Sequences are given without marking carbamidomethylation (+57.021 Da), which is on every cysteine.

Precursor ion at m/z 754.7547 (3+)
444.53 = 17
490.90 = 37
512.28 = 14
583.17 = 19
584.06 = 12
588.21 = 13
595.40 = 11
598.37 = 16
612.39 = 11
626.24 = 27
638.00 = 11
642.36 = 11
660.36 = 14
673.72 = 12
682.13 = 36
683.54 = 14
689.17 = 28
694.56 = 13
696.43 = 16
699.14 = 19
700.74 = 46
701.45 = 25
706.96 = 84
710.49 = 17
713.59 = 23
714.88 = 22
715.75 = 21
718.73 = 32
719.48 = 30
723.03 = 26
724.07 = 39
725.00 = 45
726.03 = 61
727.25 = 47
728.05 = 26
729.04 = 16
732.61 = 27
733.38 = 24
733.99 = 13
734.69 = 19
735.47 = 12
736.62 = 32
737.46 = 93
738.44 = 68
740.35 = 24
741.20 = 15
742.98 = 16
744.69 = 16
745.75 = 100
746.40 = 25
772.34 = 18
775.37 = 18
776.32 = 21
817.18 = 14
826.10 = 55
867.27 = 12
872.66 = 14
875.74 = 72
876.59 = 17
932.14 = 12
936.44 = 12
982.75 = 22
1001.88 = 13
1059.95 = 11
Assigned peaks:
y6: 588.21
y10++: 490.90
y12++: 583.17
y16++: 775.37
y17++: 826.10
y18++: 875.74
y19++: 932.14
y20++: 982.75
y22+++: 706.96
b7: 612.39
b13++: 598.37
y15++ or y23+++: 726.03
Best candidate: SGPGTLVTVSAKPSPPVVSGPTAR, probability 99%
Elemental formula: C99H168N28O32
Calculated monoisotopic mass: 2261.2379 Da
Bonds covered: 10 of 23
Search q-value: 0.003
Order taken from the database: S1-G2, P3-G4, V9-K12, P15-V18, S19-R24

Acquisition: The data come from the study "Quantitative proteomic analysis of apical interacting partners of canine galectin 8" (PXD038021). The sample originates from Canis lupus familiaris. The sample: treatment: GST-galectin 8 pull-down; extract: apical biotinylation and two-step affinity purification. Peptides were produced with trypsin as the protease. Fragmentation was carried out by CID, with LTQ Orbitrap Elite as the instrument. Fragments were measured at unit resolution, so match them within 0.5 m/z.